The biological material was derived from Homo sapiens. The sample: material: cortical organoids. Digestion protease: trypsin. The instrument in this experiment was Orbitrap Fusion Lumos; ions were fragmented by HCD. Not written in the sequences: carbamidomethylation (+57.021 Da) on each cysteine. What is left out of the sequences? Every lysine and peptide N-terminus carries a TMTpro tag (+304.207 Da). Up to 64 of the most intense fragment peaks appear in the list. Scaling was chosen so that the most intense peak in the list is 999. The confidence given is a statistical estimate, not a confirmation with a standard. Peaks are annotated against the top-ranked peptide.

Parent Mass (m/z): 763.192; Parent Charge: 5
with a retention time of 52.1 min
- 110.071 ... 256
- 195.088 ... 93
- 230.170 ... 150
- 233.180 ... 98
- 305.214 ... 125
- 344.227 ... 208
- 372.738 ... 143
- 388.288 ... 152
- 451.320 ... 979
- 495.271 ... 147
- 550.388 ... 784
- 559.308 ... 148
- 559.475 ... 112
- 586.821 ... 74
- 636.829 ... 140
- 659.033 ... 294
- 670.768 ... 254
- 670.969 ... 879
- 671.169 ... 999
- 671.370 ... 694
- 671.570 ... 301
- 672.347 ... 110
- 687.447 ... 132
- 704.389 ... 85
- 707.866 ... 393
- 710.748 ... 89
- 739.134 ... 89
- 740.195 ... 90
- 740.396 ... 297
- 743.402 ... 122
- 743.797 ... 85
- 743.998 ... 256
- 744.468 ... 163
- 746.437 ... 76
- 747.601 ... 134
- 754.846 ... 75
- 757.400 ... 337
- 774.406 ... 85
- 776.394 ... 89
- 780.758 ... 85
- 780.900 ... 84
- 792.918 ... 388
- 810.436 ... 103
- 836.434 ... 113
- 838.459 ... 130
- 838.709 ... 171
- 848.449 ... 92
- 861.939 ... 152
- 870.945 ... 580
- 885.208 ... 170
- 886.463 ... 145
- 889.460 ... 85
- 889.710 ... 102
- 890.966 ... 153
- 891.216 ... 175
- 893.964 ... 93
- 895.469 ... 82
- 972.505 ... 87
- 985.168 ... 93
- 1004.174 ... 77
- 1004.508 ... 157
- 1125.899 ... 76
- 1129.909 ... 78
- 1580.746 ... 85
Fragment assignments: 451.320 [y1 +K], 550.388 [y2 +V], 687.447 [y3 +H], 344.227 [y3++], 744.468 [y4 +G], 372.738 [y4++], 586.821 [y8++], 704.389 [b5], 495.271 [b7++ +ER], 636.829 [b10++ +PGE], 672.347 [b11++ +A], 707.866 [b12++ +A], 757.400 [b13++ +V], 792.918 [b14++ +A], 836.434 [b15++ +S], 972.505 [b7-NH3], 870.945 [b16-H3PO4++], 110.071 [imm H], 305.214 [whole tag]
Suggested sequence: GEAAAERPGEAAVASS(ph)PSKANGQENGHVK, 85%
Formula: C139[13C]21H263N42[15N]6O56P | Monoisotopic mass: 3810.9472 Da | From protein: Myristoylated alanine-rich C-kinase substrate (MARCKS, P29966) | Protein's organism: Homo sapiens | Order not shown by the fragments: G1-A5, E6-R7, P8-E10, S16-N21, G22-N25